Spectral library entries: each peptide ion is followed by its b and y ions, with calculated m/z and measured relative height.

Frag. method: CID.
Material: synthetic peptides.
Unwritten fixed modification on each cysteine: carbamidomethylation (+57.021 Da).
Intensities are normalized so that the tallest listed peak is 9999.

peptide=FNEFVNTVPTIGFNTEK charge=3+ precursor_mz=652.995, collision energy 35
262.119 = 1487 [b(2)]
276.155 = 270 [y(2)]
377.203 = 135 [y(3)]
391.161 = 1081 [b(3)]
404.714 = 270 [y(7)++]
491.246 = 405 [y(4)]
503.764 = 5541 [y(9)++]
538.230 = 1487 [b(4)]
553.298 = 405 [y(10)++]
603.822 = 810 [y(11)++]
637.298 = 2837 [b(5)]
638.314 = 2837 [y(5)]
695.336 = 2568 [y(6)]
710.378 = 676 [y(13)++]
751.341 = 810 [b(6)]
783.912 = 540 [y(14)++]
808.420 = 1351 [y(7)]
848.433 = 1756 [y(15)++]
852.389 = 2837 [b(7)]
905.455 = 1351 [y(16)++]
909.468 = 540 [y(8)]
951.457 = 3242 [b(8)]
1006.520 = 9999 [y(9)]
1149.557 = 135 [b(10)]

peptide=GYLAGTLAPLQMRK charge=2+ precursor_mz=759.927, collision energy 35
221.092 = 300 [b(2)]
303.214 = 300 [y(2)]
334.176 = 1100 [b(3)]
405.213 = 500 [b(4)]
434.254 = 1000 [y(3)]
462.235 = 200 [b(5)]
529.313 = 400 [y(9)++]
557.824 = 1300 [y(10)++]
562.313 = 700 [y(4)]
563.282 = 600 [b(6)]
593.342 = 2199 [y(11)++]
649.884 = 1800 [y(12)++]
675.397 = 800 [y(5)]
676.366 = 900 [b(7)]
686.874 = 500 [b(13)++]
731.416 = 1500 [y(13)++]
747.404 = 900 [b(8)]
772.450 = 9999 [y(6)]
843.487 = 7499 [y(7)]
844.456 = 3601 [b(9)]
956.571 = 3100 [y(8)]
957.540 = 2099 [b(10)]
1057.619 = 1400 [y(9)]
1085.599 = 200 [b(11)]
1114.640 = 2800 [y(10)]
1185.677 = 1200 [y(11)]
1216.639 = 200 [b(12)]
1372.741 = 300 [b(13)]

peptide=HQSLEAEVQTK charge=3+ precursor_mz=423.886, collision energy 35
233.624 = 1250 [b(4)++]
298.145 = 6249 [b(5)++]
333.664 = 5624 [b(6)++]
338.187 = 3750 [y(6)++]
353.157 = 1250 [b(3)]
376.219 = 1875 [y(3)]
398.185 = 5624 [b(7)++]
402.709 = 1250 [y(7)++]
447.719 = 3750 [b(8)++]
466.241 = 5624 [b(4)]
475.287 = 2500 [y(4)]
595.283 = 9999 [b(5)]
604.330 = 2500 [y(5)]
666.321 = 2500 [b(6)]
675.367 = 3125 [y(6)]
795.363 = 1250 [b(7)]

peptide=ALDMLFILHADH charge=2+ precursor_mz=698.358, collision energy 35
271.104 = 800 [y(2)]
300.155 = 1600 [b(3)]
342.141 = 1400 [y(3)]
426.722 = 600 [y(7)++]
431.196 = 1500 [b(4)]
479.200 = 4199 [y(4)]
483.264 = 500 [y(8)++]
527.791 = 400 [b(9)++]
544.280 = 2300 [b(5)]
548.784 = 1500 [y(9)++]
563.310 = 2900 [b(10)++]
592.284 = 5800 [y(5)]
606.298 = 4699 [y(10)++]
620.823 = 700 [b(11)++]
662.840 = 3200 [y(11)++]
691.348 = 500 [b(6)]
705.368 = 1700 [y(6)]
804.432 = 2500 [b(7)]
852.436 = 9999 [y(7)]
917.516 = 1800 [b(8)]
965.520 = 3701 [y(8)]
1054.575 = 1000 [b(9)]
1096.561 = 800 [y(9)]
1125.613 = 300 [b(10)]
1211.588 = 1500 [y(10)]
1240.639 = 2400 [b(11)]